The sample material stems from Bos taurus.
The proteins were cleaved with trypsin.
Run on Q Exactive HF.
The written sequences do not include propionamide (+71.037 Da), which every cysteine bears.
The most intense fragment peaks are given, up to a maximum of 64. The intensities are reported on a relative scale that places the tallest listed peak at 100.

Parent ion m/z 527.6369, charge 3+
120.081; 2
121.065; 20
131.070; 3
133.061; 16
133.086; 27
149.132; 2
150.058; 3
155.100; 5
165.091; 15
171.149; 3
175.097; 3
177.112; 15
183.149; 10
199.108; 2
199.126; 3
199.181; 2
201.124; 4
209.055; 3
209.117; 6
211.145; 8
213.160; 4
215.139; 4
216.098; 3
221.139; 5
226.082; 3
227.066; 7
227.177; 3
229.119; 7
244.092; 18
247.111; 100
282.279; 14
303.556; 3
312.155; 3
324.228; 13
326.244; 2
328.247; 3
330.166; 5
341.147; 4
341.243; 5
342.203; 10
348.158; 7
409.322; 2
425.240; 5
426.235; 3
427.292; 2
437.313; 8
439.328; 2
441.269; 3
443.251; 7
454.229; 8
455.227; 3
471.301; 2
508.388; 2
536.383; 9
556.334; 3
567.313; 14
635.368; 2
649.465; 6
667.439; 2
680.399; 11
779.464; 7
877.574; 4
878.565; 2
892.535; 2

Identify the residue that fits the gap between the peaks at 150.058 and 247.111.
The difference is 97.053, which corresponds to proline (P), residue mass 97.053.

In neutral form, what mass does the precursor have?
The m/z less the proton mass (1.00728), all multiplied by 3, is 1579.889 Da.

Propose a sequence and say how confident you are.
DQPIILVLLDITPM, probability 99%

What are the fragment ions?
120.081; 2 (none)
121.065; 20 (none)
131.070; 3 (none)
133.061; 16 (none)
133.086; 27 (none)
149.132; 2 (none)
150.058; 3 (y1)
155.100; 5 (none)
165.091; 15 (none)
171.149; 3 (none)
175.097; 3 (none)
177.112; 15 (none)
183.149; 10 (none)
199.108; 2 (none)
199.126; 3 (none)
199.181; 2 (none)
201.124; 4 (none)
209.055; 3 (none)
209.117; 6 (none)
211.145; 8 (none)
213.160; 4 (none)
215.139; 4 (none)
216.098; 3 (a2)
221.139; 5 (none)
226.082; 3 (b2-H2O)
227.066; 7 (b2-NH3)
227.177; 3 (none)
229.119; 7 (none)
244.092; 18 (b2)
247.111; 100 (y2)
282.279; 14 (none)
303.556; 3 (none)
312.155; 3 (int(DIT-H2O))
324.228; 13 (int(PII))
326.244; 2 (int(ILV))
328.247; 3 (none)
330.166; 5 (int(DIT))
341.147; 4 (b3)
341.243; 5 (none)
342.203; 10 (int(LLD))
348.158; 7 (y3)
409.322; 2 (none)
425.240; 5 (none)
426.235; 3 (a4)
427.292; 2 (none)
437.313; 8 (int(PIIL))
439.328; 2 (int(IILV))
441.269; 3 (int(VLLD))
443.251; 7 (int(LDIT))
454.229; 8 (b4)
455.227; 3 (none)
471.301; 2 (none)
508.388; 2 (none)
536.383; 9 (int(PIILV))
556.334; 3 (none)
567.313; 14 (b5)
635.368; 2 (none)
649.465; 6 (int(PIILVL))
667.439; 2 (none)
680.399; 11 (b6)
779.464; 7 (b7)
877.574; 4 (none)
878.565; 2 (none)
892.535; 2 (none)

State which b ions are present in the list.
b2, b3, b4, b5, b6 and b7.

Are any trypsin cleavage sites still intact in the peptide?
None present.

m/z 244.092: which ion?
Ion: b2. m/z: 244.092. Corresponds to the first 2 residues (DQ), charge 1+.